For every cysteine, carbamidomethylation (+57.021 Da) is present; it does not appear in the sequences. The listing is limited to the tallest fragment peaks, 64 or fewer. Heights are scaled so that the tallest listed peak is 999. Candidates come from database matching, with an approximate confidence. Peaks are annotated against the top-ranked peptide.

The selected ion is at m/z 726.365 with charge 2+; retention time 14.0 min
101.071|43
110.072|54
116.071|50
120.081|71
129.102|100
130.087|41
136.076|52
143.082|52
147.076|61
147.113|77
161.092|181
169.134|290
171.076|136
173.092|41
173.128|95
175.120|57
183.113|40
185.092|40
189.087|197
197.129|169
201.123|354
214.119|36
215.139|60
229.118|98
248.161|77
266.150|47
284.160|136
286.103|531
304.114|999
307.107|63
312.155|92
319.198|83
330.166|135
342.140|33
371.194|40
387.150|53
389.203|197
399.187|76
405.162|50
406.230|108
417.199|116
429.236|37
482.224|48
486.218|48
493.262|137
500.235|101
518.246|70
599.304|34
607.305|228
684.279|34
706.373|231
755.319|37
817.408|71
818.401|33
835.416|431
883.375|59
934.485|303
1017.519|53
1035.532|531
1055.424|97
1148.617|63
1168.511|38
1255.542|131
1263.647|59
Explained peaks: 147.113 = y1; 248.161 = y2; 319.198 = y3; 406.230 = y4; 493.262 = y5; 607.305 = y6; 706.373 = y7; 835.416 = y8; 934.485 = y9; 1035.532 = y10; 1148.617 = y11; 1263.647 = y12; 189.087 = b2; 304.114 = b3; 417.199 = b4; 518.246 = b5; 129.102 = y1-H2O; 130.087 = y1-NH3; 389.203 = y4-NH3; 817.408 = y8-H2O; 1017.519 = y10-H2O; 171.076 = b2-H2O; 286.103 = b3-H2O; 399.187 = b4-H2O; 500.235 = b5-H2O; 599.304 = b6-H2O; 161.092 = a2; 173.092 = internal AT; 173.128 = internal TV-CO; 183.113 = internal TV-H2O; 197.129 = internal IT-H2O; 201.123 = internal TV; 214.119 = internal VN; 215.139 = internal IT; 229.118 = internal DI; 312.155 = internal DIT-H2O; 330.166 = internal DIT; 429.236 = internal DITV
Call: TSDITVEVNSSATK (secure, 99%)
PTMs: none | Formula: C59H102N16O26 | Calculated mass: 1450.7151 Da | Explained intensity: 79% | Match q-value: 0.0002 | Species: Saccharomyces cerevisiae | Observed mass: 1450.715 Da | Peptide ends: one end was not made by the enzyme | Order not shown by the fragments: T1-S2

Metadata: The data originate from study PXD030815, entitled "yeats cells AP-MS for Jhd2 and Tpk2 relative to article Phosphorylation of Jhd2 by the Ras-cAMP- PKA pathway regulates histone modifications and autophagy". Taxon: Saccharomyces cerevisiae. Sample conditions: material: affinity-purified protein complexes from cell lysate; medium: YPD rich medium; time: grown to OD600 1.0; extract: anti-FLAG or IgG bead affinity purification, on-bead trypsin digest. Digestion protease: trypsin. For these measurements the instrument was Q Exactive HF and fragmentation was done by HCD.